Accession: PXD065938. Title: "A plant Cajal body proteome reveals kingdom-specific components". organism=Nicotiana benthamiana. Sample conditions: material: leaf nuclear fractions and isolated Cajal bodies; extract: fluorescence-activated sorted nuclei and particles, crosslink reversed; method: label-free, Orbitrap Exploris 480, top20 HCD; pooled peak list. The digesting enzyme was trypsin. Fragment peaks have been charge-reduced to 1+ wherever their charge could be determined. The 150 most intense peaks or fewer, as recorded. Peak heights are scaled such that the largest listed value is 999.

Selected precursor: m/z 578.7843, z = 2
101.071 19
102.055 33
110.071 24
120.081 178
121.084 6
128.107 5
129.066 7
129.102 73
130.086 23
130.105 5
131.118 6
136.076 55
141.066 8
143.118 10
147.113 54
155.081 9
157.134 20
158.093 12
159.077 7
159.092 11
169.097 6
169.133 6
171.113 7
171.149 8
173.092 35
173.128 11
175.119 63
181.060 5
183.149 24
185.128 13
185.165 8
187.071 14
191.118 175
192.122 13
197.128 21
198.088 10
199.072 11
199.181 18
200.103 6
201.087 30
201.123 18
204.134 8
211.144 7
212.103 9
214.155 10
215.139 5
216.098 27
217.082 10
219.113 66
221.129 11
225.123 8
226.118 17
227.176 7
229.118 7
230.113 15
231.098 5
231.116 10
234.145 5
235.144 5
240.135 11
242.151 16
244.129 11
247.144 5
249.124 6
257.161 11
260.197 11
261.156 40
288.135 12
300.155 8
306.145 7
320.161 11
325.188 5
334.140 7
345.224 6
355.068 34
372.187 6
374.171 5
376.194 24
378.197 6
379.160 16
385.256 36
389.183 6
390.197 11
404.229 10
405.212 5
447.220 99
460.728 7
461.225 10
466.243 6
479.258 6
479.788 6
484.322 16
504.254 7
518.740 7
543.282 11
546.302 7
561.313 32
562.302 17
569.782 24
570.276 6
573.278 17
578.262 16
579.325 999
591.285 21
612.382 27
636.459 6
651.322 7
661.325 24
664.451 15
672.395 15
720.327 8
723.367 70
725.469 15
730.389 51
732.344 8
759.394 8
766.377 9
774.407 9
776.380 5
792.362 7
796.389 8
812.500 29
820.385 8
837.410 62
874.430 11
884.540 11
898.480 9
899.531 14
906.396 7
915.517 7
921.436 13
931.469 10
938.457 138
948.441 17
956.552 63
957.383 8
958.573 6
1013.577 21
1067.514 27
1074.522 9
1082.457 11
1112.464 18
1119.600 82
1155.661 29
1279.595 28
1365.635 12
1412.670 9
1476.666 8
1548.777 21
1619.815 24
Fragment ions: imm E = 102.055; imm F = 120.081; imm F 13C = 121.084; y1-H2O = 129.102; y1-NH3 = 130.086; y1-H2O 13C = 130.105; imm Y = 136.076; internal-LG-CO = 143.118; y1 = 147.113; internal-GE-CO = 159.077; internal-LG = 171.113; internal-GE = 187.071; a2 = 191.118; a2 13C = 192.122; internal-TN-H2O = 198.088; internal-TN = 216.098; b2 = 219.113; internal-FT-CO = 221.129; y2-NH3 = 244.129; internal-FT = 249.124; y2 = 261.156; internal-LGE = 300.155; b3 = 320.161; y3-H2O = 372.187; internal-TNY = 379.160; y3 = 390.197; y4 = 447.220; y8-H2O++ = 460.728; y5-NH3 = 543.282; p-H2O++ = 569.782; p-NH3++ = 570.276; y6 = 723.367; y7-NH3 = 820.385; y7 = 837.410; y8-NH3 = 921.436; y8 = 938.457; y9-H2O = 1067.514
Peptide: AFTNYLGENK
Confidence: confident
Other possibilities: none in contention
Calculated mass: 1155.5560 Da
Intensity explained: 34%
Cleavages seen: 7 of 9
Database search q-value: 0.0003
Neutral mass: 1155.554 Da